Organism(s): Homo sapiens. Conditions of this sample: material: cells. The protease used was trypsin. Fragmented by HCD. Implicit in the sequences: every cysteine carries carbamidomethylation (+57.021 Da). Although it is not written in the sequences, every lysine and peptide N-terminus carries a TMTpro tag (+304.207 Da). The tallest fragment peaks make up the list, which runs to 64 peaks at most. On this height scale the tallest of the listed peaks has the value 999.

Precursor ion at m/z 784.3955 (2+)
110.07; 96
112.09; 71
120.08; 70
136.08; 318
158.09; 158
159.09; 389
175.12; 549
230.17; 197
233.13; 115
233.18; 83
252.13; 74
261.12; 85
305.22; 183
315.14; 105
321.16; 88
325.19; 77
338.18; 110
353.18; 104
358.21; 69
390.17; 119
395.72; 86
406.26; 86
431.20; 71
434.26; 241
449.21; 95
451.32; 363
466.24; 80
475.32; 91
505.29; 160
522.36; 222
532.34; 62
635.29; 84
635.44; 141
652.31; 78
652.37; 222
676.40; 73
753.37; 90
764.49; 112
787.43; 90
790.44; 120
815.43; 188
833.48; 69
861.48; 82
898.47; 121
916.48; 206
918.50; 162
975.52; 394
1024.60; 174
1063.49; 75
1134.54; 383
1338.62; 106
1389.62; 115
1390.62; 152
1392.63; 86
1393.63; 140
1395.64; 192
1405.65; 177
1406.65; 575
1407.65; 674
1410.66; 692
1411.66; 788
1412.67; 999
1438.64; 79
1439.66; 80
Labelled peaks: 175.12 [y1], 338.18 [y2], 466.24 [y3], 652.31 [y4], 753.37 [y5], 1063.49 [y7], 1134.54 [y8], 434.26 [b1], 505.29 [b2], 815.43 [b4], 916.48 [b5], 158.09 [y1-NH3], 321.16 [y2-NH3], 449.21 [y3-NH3], 635.29 [y4-NH3], 898.47 [b5-H2O], 406.26 [a1], 787.43 [a4], 112.09 [immonium R-NH3], 120.08 [immonium F], 136.08 [immonium Y], 159.09 [immonium W], 305.22 [tag ion]
Sequence: EAFYTWQYR (prob. 0.99)
Modifications: only the fixed ones | Chemical formula: C69[13C]7H103N15[15N]2O19 | Monoisotopic mass: 1566.7792 Da | Protein: WD repeat-containing protein 35 (WDR35, Q9P2L0) | Protein positions: 447-455